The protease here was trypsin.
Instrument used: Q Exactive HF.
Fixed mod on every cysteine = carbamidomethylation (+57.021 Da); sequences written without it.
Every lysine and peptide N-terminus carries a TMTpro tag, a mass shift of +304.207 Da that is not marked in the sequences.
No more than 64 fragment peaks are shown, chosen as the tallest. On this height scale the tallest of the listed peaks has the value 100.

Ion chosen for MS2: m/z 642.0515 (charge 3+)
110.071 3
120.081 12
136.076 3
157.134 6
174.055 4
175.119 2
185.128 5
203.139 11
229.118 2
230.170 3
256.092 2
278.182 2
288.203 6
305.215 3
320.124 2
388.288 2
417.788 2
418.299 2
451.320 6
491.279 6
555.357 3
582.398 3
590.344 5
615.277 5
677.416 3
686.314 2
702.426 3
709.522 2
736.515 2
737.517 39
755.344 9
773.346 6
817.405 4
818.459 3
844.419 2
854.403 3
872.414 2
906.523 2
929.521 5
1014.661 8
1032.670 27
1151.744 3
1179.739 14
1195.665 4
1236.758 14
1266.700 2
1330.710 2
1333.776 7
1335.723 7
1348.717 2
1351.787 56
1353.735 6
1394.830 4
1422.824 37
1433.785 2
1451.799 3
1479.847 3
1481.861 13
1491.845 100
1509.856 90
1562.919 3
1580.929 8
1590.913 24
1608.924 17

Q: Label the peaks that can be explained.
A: 1491.85 b9-H2O; 1509.86 b9; 1351.79 b7; 737.52 b1; 1422.82 b8; 1032.67 b4; 1590.91 b10-H2O; 1608.92 b10; 1236.76 b6; 1179.74 b5; 1481.86 a9; 120.08 F immonium; 203.14 y2; 1014.66 b4-H2O; 1580.93 a10; 1333.78 b7-H2O; 185.13 y2-H2O; 615.28 int PPTFGD; 1394.83 a8; 1151.74 a5; 305.22 tag ion; 320.12 int FGD; 709.52 a1; 417.79 b2++

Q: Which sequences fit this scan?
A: KPPTFGDASVIAL
Certainty: almost certain
Competing matches: none close

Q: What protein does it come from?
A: ATP synthase F(1) complex subunit gamma, mitochondrial (Atp5f1c, P35435), residues 134 to 146; number of other genes with the same peptide: 1.

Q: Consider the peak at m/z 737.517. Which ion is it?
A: That's b1 at m/z 737.517, in other words the first residue (K), charge 1+.